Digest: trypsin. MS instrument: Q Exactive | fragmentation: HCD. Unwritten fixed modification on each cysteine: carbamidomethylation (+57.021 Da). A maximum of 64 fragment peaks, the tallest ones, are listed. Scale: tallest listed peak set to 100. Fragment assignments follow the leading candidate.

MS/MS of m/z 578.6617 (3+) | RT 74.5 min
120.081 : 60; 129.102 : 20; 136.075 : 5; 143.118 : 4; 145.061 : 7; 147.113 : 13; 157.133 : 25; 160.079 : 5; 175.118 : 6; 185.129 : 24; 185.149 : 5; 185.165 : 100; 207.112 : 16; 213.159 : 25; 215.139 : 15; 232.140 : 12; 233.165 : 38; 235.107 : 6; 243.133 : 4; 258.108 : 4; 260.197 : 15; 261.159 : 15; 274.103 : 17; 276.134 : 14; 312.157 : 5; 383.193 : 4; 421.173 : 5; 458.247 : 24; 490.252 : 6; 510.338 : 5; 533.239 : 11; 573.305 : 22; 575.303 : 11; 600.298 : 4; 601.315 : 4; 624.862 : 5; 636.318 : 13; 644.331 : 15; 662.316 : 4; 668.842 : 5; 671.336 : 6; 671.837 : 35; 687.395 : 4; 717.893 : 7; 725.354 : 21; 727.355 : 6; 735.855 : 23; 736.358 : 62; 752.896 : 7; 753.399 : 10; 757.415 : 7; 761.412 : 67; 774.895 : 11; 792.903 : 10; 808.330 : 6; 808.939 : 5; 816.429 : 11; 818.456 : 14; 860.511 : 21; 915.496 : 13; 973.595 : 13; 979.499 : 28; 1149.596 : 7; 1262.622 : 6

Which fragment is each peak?
* 147.113 = y1 +K
* 260.197 = y2 +L
* 510.338 = y4 +HL
* 860.511 = y7 +VNH
* 973.595 = y8 +I
* 624.862 = y10^2 +FQ
* 717.893 = y12^2 +GE
* 761.412 = y13^2 +S
* 213.159 = b2 +VL
* 129.102 = y1-18
* 752.896 = y13-17^2
* 808.939 = y14-18^2
* 185.165 = a2
* 274.103 = int SGE
* 421.173 = int SGEF
* 120.081 = imm. F
* 753.399 = y13-17^2 M+1

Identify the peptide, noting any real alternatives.
VLSGEFQIVNHHLLK (99%)